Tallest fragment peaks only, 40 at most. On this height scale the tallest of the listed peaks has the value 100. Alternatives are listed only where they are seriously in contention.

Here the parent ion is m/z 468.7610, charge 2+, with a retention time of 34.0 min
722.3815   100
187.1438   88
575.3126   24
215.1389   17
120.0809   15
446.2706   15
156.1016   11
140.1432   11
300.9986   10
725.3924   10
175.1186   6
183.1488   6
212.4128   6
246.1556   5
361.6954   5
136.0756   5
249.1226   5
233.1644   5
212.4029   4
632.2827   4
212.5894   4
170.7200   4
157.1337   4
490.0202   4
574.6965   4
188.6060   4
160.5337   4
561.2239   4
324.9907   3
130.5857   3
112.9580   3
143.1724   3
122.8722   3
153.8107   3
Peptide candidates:
1) TLFEK[+72.0211]AR (prob. 90%)
Precursor mass error: -0.2 ppm; Intensity explained: 69%; Cleavages seen: 5 of 6; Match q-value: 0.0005; Protein match: Tetraspanin (LOC113208205, A0A6J1SIW5); Order taken from the database: T1-L2
Marked peaks:
immonium F: 120.0809
y1+: 175.1186
a2+: 187.1438
b2+: 215.1389
y2+: 246.1556
y5++: 361.6954
y3+: 446.2706
y4+: 575.3126
y5+: 722.3815

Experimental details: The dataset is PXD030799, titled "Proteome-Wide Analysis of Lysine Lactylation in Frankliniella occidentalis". This sample is of Frankliniella sp. BIOUG14947-G11 origin. The sample: material: whole insect; extract: anti-lactyllysine immunoaffinity enrichment. Digestion enzyme: trypsin. Fragmentation was carried out by HCD, with Q Exactive HF as the instrument.